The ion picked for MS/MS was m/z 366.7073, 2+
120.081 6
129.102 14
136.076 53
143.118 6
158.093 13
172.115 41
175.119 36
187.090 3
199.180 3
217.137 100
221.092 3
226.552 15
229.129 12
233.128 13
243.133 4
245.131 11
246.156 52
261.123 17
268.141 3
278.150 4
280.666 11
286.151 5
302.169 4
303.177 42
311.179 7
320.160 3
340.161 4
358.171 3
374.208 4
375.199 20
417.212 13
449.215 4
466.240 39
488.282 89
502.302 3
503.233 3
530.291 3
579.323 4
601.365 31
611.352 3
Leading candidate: not identified

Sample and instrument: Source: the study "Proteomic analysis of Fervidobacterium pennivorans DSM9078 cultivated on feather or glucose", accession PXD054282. Material from Fervidobacterium pennivorans DSM 9078 was analysed. Recorded for this sample: strain: DSM 9078; genome: CP003260. Cleavage enzyme: trypsin. For these measurements the instrument was Orbitrap Exploris 480.